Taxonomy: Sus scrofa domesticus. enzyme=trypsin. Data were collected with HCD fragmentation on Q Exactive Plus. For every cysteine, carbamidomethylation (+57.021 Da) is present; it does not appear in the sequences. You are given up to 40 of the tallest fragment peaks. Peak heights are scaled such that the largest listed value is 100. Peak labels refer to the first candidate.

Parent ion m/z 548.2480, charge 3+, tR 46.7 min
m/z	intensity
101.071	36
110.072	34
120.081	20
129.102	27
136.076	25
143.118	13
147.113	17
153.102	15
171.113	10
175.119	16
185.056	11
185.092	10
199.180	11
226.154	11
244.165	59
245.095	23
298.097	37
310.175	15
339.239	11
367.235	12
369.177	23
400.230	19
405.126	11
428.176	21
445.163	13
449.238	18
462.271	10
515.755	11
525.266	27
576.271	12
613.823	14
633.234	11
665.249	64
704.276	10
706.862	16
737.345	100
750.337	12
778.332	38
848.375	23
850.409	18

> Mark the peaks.
y1: 147.113
y2: 310.175
y4: 525.266
y6: 737.345
y6²⁺: 369.177
b2: 298.097
b3: 445.163
b5: 665.249
b6: 778.332
y1-H2O: 129.102
y7-NH3: 848.375
a6: 750.337
internal GL-CO: 143.118
internal GL: 171.113
internal QPDS: 428.176
Q immonium: 101.071
H immonium: 110.072
F immonium: 120.081
Y immonium: 136.076

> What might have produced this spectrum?
HCFYGLQPDSQYK
Confidence in the match: 99%

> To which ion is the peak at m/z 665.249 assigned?
mz=665.249; ion=b5; description=the first 5 residues (HCFYG), charge 1+

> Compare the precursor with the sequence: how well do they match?
Calculation gives m/z 548.2488, hence an error of -1.5 ppm.